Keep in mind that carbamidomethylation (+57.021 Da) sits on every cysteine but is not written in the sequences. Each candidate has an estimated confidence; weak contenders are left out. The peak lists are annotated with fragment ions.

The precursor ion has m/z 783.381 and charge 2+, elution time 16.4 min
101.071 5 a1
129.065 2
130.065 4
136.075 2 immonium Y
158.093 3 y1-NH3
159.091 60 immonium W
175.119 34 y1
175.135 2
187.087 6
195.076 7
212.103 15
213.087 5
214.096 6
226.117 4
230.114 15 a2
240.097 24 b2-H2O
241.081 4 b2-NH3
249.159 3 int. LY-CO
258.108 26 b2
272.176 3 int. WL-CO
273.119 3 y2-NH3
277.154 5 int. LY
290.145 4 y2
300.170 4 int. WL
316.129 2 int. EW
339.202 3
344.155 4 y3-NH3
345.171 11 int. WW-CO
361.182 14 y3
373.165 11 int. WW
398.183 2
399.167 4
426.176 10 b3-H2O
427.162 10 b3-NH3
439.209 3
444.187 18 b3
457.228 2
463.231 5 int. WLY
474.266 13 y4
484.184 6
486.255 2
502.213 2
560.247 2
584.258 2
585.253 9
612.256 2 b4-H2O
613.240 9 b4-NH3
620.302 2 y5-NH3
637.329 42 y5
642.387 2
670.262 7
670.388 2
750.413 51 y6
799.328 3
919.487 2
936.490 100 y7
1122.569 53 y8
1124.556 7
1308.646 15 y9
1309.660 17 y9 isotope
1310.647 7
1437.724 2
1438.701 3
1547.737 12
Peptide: QEWWWLYIADR
Match probability: 99%
Calculated mass: 1564.7463 Da | Explained intensity: 81% | Bonds covered: 9 of 10 | Neutral mass: 1564.747 Da | Residues the ladder does not order: Q1-E2

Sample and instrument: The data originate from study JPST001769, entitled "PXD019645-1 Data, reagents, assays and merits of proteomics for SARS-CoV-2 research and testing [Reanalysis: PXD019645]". Protease: trypsin. The mass spectrometer used for acquisition was Orbitrap Fusion Lumos.